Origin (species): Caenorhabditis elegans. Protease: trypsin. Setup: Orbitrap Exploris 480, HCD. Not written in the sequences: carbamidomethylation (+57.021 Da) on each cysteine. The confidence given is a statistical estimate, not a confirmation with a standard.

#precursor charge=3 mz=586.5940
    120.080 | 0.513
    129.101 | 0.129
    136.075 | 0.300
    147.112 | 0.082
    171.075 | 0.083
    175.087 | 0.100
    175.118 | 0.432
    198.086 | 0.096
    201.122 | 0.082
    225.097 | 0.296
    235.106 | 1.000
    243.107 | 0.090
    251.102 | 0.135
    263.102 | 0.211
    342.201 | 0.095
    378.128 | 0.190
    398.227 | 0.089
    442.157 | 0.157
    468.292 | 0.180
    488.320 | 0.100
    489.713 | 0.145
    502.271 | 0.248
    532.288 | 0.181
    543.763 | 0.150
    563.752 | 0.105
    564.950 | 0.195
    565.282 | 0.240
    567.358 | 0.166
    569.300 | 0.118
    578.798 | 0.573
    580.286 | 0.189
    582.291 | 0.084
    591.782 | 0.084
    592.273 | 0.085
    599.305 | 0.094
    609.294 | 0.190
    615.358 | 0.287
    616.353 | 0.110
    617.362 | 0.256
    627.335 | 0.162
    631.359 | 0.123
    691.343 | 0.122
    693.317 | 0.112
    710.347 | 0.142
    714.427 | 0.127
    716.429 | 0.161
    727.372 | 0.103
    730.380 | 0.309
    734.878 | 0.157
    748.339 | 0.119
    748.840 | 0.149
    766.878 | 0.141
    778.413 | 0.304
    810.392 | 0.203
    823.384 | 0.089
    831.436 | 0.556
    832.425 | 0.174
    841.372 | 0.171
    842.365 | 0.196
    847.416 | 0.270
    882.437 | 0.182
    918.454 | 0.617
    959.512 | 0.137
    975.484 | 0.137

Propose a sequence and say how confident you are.
1) DFDYNQQGYHAIMR: very strong, 99%

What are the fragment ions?
imm F: 120.08
imm Y: 136.08
y1+: 175.12
a2+: 235.11
b2+: 263.10
b3+: 378.13
y9-NH3++: 543.76
y10++: 609.29
y5+: 627.34
y12++: 748.34
y12++ isotope: 748.84
y7+: 847.42
y8+: 975.48

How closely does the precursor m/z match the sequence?
The mass error is -1.5 ppm, as the calculated m/z is 586.5949.

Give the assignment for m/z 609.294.
The ion observed at m/z 609.294 is y10++. It represents the last 10 residues (NQQGYHAIMR), charge 2+.

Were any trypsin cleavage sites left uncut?
No site was missed.

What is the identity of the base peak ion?
You are looking at a2+ at m/z 235.106, which corresponds to the first 2 residues (DF), charge 1+, minus CO.